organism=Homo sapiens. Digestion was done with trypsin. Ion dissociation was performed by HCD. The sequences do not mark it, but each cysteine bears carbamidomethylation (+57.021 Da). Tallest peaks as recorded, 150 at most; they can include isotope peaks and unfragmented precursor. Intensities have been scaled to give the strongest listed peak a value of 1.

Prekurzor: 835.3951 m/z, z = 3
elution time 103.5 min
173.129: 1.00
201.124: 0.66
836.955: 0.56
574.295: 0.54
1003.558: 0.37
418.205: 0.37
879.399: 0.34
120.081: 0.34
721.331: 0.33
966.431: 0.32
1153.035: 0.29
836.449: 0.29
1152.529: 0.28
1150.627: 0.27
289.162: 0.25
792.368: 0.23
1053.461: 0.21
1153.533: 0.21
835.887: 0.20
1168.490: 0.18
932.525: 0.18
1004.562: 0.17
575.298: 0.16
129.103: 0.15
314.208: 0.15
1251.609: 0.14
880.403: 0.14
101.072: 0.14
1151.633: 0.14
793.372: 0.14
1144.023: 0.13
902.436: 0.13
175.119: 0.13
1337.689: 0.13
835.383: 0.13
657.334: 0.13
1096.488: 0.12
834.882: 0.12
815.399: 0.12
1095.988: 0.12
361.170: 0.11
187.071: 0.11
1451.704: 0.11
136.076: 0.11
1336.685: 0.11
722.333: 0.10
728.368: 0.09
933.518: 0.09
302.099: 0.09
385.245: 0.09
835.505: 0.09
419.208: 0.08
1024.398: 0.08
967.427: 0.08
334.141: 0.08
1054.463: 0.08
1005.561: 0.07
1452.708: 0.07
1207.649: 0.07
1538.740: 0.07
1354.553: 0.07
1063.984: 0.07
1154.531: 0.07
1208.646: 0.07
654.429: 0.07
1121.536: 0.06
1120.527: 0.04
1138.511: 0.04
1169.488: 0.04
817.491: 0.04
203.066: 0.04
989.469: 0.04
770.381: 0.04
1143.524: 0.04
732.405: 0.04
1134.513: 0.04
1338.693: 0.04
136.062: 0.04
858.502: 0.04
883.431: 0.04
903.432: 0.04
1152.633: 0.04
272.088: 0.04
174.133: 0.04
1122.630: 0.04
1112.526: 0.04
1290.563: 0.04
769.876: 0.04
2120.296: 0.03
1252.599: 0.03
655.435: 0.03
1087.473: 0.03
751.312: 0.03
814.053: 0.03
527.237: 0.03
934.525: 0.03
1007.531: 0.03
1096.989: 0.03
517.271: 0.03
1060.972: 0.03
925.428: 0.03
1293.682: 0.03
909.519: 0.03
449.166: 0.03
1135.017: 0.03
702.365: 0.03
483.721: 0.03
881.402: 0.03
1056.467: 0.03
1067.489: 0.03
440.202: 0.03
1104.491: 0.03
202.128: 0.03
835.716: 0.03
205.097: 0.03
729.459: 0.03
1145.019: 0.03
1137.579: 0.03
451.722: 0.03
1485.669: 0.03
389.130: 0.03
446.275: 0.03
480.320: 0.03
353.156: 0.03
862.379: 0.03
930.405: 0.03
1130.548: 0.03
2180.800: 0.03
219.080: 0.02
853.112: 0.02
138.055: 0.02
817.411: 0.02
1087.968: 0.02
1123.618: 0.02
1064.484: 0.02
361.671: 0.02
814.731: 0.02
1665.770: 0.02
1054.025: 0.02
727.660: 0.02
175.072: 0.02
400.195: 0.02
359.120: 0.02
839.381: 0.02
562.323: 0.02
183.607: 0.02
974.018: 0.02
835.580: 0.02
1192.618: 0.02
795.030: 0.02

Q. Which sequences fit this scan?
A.
#1 TVLAIRYDAFGEDSSSAM(+15.99)GVENR	99%

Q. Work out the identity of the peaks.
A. 120.08 -> immonium F, 136.08 -> immonium Y, 173.13 -> a2, 174.13 -> a2 M+1, 175.07 -> internal SS, 175.12 -> y1, 187.07 -> internal DA, 201.12 -> b2, 202.13 -> b2 M+1, 203.07 -> internal DS, 205.10 -> internal FG, 219.08 -> internal AM(+15.99), 289.16 -> y2, 302.10 -> internal GED, 314.21 -> b3, 334.14 -> internal DAF, 361.17 -> y6^2+, 361.67 -> y6^2+ M+1, 385.25 -> b4, 389.13 -> internal GEDS, 400.20 -> y3-H2O, 418.21 -> y3, 419.21 -> y3 M+1, 440.20 -> y8^2+, 449.17 -> internal FGED, 451.72 -> y9-CH4SO^2+, 480.32 -> b5-H2O, 483.72 -> y9^2+, 517.27 -> y4, 527.24 -> y10^2+, 574.30 -> y5, 575.30 -> y5 M+1, 654.43 -> b6, 655.44 -> b6 M+1, 657.33 -> y6-CH4SO, 721.33 -> y6, 722.33 -> y6 M+1, 728.37 -> y7-CH4SO, 751.31 -> y14^2+, 769.88 -> b14^2+, 770.38 -> b14^2+ M+1, 792.37 -> y7, 793.37 -> y7 M+1, 815.40 -> y8-CH4SO, 817.49 -> b7, 862.38 -> y8-NH3, 879.40 -> y8, 880.40 -> y8 M+1, 881.40 -> y8 M+2, 883.43 -> b17-H2O^2+, 902.44 -> y9-CH4SO, 903.43 -> y9-CH4SO M+1, 932.53 -> b8, 966.43 -> y9, 967.43 -> y9 M+1, 989.47 -> y10-CH4SO, 1003.56 -> b9, 1004.56 -> b9 M+1, 1005.56 -> b9 M+2, 1053.46 -> y10, 1054.46 -> y10 M+1, 1063.98 -> y20-CH4SO^2+, 1064.48 -> y20-CH4SO^2+ M+1, 1087.47 -> y20-NH3^2+, 1087.97 -> y20-NH3^2+ M+1, 1095.99 -> y20^2+, 1096.49 -> y20^2+ M+1, 1096.99 -> y20^2+ M+2, 1104.49 -> y11-CH4SO, 1120.53 -> y21-CH4SO^2+, 1122.63 -> a10, 1143.52 -> y21-H2O^2+, 1144.02 -> y21-NH3^2+, 1150.63 -> b10, 1151.63 -> b10 M+1, 1152.53 -> y21^2+, 1152.63 -> b10 M+2, 1153.04 -> y21^2+ M+1, 1153.53 -> y21^2+ M+2, 1168.49 -> y11, 1169.49 -> y11 M+1, 1207.65 -> b11, 1208.65 -> b11 M+1, 1252.60 -> parent^2+, 1290.56 -> y13-CH4SO, 1336.69 -> b12, 1337.69 -> b12 M+1, 1338.69 -> b12 M+2, 1354.55 -> y13, 1451.70 -> b13, 1452.71 -> b13 M+1, 1538.74 -> b14

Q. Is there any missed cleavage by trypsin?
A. 1 found, after R6.

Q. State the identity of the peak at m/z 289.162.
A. The ion observed at m/z 289.162 is y2. It represents the last 2 residues (NR), charge 1+.